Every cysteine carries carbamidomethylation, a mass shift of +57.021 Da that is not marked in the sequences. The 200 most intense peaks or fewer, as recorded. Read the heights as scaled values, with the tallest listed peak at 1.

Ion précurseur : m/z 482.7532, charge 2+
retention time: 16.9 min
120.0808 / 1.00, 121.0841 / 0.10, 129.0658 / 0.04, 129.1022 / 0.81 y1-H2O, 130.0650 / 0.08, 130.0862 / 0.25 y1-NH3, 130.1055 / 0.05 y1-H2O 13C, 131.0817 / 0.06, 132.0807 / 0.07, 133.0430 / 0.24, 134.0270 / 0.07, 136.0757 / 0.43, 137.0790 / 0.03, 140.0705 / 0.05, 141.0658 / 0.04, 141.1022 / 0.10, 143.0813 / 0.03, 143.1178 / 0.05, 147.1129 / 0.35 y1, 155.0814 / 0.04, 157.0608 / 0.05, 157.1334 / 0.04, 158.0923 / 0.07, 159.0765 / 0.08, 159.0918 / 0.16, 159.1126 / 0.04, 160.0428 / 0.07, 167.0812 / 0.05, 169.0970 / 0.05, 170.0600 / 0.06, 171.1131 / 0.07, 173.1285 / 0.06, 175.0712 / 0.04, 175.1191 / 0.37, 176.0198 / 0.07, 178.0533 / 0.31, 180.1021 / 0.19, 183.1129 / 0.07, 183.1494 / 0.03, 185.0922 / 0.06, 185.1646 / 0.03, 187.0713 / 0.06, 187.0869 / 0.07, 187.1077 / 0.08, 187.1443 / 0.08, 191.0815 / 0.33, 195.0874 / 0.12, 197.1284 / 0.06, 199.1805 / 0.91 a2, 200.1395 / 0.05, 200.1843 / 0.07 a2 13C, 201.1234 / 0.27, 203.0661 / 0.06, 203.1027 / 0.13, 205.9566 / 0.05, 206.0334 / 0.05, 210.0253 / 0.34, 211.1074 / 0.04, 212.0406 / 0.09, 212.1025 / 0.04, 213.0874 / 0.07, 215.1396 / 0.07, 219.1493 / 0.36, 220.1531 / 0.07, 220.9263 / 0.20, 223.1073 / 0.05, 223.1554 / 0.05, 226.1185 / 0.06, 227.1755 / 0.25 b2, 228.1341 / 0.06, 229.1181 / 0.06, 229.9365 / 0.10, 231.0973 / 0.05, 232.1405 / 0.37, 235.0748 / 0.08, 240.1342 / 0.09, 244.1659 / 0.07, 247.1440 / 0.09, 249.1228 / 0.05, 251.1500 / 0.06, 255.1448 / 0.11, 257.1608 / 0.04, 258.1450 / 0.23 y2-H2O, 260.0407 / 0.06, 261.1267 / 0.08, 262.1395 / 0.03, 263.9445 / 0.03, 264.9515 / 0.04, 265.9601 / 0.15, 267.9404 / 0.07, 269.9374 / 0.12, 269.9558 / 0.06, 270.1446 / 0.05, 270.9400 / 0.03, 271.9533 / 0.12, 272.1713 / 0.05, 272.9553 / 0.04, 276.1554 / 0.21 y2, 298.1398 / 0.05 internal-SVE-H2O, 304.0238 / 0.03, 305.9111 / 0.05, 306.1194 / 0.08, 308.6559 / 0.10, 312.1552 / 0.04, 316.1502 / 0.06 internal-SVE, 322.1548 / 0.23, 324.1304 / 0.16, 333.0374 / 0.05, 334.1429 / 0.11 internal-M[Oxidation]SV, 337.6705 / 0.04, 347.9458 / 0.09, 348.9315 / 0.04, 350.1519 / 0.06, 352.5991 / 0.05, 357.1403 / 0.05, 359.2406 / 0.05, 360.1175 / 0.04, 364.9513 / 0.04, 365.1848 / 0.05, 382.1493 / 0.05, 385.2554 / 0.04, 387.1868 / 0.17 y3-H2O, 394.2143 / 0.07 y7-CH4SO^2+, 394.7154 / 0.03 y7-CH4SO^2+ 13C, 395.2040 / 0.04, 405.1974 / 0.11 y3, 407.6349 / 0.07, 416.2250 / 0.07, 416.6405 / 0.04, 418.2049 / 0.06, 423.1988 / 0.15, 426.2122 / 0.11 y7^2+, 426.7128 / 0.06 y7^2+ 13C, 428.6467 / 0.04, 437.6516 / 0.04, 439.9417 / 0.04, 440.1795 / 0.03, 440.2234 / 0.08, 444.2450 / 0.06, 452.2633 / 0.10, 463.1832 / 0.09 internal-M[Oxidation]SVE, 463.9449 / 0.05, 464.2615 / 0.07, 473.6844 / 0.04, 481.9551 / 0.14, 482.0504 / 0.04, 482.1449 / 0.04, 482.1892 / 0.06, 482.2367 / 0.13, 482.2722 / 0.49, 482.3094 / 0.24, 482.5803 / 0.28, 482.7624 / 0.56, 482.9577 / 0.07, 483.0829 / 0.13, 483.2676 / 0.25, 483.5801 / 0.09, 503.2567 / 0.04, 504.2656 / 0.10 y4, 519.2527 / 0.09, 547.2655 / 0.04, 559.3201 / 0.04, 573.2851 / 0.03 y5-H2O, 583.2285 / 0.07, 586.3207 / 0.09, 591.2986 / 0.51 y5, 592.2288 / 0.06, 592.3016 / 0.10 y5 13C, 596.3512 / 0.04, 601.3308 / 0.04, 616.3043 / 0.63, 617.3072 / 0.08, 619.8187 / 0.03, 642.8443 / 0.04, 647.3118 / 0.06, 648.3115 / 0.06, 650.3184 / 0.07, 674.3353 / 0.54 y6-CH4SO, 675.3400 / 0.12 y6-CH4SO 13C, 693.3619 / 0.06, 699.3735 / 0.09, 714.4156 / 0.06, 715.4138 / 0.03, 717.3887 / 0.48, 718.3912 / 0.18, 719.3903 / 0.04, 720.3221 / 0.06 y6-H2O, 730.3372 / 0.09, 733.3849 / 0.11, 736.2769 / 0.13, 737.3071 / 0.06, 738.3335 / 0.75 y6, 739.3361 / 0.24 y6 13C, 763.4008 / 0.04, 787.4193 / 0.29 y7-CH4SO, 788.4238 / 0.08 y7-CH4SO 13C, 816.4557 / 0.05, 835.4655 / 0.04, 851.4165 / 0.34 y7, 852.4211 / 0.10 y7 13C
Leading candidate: ILM[Oxidation]SVEEK, almost certain, 99%
Modified residues: oxidation on M3 | Bond coverage: 7 of 7 | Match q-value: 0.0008 | Neutral mass: 963.492 Da | Stretches of unproven order: none

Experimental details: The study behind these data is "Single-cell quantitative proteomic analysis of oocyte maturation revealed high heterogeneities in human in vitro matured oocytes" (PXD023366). Taxonomy: Homo sapiens. The sample: material: oocyte (single cell); time: metaphase II; treatment: in vitro maturation. The digestion used trypsin. The instrument was Q Exactive HF, and the fragmentation method was HCD.